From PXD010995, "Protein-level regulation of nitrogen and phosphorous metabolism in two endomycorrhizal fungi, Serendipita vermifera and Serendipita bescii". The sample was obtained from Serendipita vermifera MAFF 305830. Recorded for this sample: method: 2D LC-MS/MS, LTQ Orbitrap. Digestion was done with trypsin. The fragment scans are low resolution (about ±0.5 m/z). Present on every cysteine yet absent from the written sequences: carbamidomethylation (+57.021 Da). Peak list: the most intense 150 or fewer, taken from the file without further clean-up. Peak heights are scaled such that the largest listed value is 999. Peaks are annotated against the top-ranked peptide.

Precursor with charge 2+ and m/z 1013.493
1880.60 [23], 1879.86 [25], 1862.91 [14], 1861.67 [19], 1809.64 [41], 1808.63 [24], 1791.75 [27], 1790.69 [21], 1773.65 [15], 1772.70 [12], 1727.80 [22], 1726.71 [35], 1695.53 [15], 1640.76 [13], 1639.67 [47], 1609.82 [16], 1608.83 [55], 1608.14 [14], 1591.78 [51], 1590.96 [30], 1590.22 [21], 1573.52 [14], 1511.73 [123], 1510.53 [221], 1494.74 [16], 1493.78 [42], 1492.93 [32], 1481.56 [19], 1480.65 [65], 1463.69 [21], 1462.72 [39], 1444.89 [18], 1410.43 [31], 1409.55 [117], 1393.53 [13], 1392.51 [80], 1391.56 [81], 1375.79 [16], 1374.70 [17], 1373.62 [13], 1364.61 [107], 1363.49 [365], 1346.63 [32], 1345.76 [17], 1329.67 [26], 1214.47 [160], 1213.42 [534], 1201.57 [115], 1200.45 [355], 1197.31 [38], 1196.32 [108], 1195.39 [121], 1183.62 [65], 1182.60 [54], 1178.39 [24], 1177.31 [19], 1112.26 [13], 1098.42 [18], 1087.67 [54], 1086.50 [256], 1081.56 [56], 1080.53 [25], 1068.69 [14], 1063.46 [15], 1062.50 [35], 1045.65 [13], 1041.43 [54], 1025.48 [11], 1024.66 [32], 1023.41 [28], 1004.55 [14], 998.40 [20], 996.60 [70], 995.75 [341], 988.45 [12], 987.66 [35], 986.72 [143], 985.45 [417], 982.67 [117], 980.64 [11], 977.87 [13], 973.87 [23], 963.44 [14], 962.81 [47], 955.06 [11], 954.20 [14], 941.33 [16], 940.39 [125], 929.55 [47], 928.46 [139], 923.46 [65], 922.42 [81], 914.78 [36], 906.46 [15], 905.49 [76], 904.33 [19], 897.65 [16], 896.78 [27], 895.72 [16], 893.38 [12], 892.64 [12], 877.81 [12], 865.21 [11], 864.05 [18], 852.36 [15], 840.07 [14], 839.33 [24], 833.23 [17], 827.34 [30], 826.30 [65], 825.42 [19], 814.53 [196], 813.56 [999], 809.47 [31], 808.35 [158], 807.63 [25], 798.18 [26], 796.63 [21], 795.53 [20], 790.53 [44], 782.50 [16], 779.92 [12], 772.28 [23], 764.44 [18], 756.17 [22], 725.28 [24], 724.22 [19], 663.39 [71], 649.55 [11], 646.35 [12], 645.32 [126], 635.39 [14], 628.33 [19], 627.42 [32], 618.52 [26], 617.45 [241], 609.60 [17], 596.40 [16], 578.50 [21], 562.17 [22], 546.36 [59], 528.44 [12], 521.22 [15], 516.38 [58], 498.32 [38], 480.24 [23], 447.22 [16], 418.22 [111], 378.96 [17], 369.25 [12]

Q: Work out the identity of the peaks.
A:
y4: 418.22
y5: 546.36
y6: 617.45
y8: 813.56
y9: 928.46
y10: 985.45
y11: 1086.50
y12: 1200.45
y13: 1363.49
y14: 1510.53
y15: 1639.67
y16: 1726.71
b7: 826.30
b8: 940.39
b9: 1041.43
b11: 1213.42
b13: 1409.55
b14: 1480.65
b17: 1808.63
b18: 1879.86
y12-H2O: 1182.60
y12-NH3: 1183.62
y13-NH3: 1346.63
b6-H2O: 645.32
b7-H2O: 808.35
b8-H2O: 922.42
b9-H2O: 1023.41
b10-H2O: 1080.53
b11-H2O: 1195.39
b13-H2O: 1391.56
b14-H2O: 1462.72
b17-H2O: 1790.69
b17-NH3: 1791.75
y6 M+1: 618.52
b6-H2O M+1: 646.35
b7-H2O M+1: 809.47
y8 M+1: 814.53
b7 M+1: 827.34
y9 M+1: 929.55
b8 M+1: 941.33
y11 M+1: 1087.67
b11-H2O M+1: 1196.32
y12 M+1: 1201.57
b11 M+1: 1214.47
y13 M+1: 1364.61
b13 M+1: 1410.43
b14 M+1: 1481.56
y15 M+1: 1640.76
y16 M+1: 1727.80

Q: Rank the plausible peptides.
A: TPTSEFYNTGDPVAQSIAK
Reliability: 0.99

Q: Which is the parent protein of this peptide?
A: Uncharacterized protein (M408DRAFT_308414, A0A0C2WQJ8), residues 488 to 506.

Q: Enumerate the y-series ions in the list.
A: y4, y5, y6, y8, y9, y10, y11, y12, y13, y14, y15 and y16.

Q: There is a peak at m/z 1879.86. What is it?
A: What appears at m/z 1879.86 is b18, namely the first 18 residues (TPTSEFYNTGDPVAQSIA), charge 1+.

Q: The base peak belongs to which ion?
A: The ion at m/z 813.56 is y8, corresponding to the last 8 residues (PVAQSIAK), charge 1+.